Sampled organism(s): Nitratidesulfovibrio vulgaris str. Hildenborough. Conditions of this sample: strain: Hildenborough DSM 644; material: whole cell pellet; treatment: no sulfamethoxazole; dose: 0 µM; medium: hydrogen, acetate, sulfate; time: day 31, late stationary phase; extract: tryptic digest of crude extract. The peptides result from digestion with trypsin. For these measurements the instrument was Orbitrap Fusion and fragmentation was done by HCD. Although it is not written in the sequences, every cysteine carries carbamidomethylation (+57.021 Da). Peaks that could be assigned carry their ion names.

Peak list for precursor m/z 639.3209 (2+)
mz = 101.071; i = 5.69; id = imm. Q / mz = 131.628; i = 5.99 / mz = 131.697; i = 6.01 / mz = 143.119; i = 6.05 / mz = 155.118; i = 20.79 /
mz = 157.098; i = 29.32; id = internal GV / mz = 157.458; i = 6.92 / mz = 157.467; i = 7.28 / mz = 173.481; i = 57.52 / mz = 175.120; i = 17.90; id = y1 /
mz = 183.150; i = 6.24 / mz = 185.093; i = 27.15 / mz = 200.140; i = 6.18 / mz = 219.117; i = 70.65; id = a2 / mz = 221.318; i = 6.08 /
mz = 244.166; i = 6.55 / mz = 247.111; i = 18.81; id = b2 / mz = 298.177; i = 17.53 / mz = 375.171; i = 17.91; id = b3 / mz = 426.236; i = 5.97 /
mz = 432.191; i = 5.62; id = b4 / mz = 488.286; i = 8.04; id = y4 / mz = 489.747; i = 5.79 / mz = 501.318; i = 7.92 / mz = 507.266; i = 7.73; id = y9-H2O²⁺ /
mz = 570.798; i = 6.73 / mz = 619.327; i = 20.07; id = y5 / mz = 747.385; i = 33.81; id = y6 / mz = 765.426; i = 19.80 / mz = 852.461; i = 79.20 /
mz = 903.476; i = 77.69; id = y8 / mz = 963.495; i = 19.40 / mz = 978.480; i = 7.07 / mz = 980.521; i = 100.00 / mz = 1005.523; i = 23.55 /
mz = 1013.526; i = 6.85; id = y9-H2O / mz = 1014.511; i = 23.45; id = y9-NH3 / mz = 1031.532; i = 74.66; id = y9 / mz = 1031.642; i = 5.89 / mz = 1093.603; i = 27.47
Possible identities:
- M[Oxidation]VQGVQMELAR (confidence 99%)
Mods: oxidation on M1; Elemental formula: C52H92N16O17S2; Calculated monoisotopic mass: 1276.6268 Da; Share of listed intensity explained: 46%; Bond coverage: 7 of 10; From protein: Probable membrane transporter protein (DVU_0149, Q72FR4); Protein's organism: Nitratidesulfovibrio vulgaris
Likely co-fragmented peptide: SPIQSTYLVNR, 2+, precursor 639.35. Ions: b2 185.09, b3 298.18, b4 426.24, y4 501.32, y6 765.43, y7 852.46, y8 980.52, y9 1093.60